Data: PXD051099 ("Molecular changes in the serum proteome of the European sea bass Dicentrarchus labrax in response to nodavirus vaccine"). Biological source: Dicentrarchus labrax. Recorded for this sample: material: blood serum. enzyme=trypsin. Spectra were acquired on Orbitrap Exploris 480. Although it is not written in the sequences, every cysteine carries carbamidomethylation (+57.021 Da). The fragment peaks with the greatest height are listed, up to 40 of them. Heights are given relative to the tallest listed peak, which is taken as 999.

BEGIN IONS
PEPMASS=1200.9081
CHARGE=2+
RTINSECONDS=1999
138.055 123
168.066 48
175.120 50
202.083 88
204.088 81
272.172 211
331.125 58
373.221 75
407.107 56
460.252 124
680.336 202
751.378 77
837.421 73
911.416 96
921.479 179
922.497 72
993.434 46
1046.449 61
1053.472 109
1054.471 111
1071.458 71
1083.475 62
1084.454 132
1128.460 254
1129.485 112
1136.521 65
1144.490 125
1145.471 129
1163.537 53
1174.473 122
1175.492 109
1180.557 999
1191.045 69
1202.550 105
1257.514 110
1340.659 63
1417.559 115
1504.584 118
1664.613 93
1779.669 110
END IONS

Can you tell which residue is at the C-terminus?
The residue is arginine (R).

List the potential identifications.
NSECMDCSCEGCCAGYSTPR (99%)

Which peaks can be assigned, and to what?
y1 = 175.120 | b2 = 202.083 | y2 = 272.172 | b3 = 331.125 | y3 = 373.221 | int(CMD) = 407.107 | y4 = 460.252 | y6 = 680.336 | y7 = 751.378 | y8 = 911.416 | y10 = 1128.460 | y11 = 1257.514 | y13 = 1504.584 | y14 = 1664.613

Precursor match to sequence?
The m/z should be 1200.9075 in theory, so the error is +0.5 ppm.

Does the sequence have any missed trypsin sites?
No.

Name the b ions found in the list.
b2 and b3.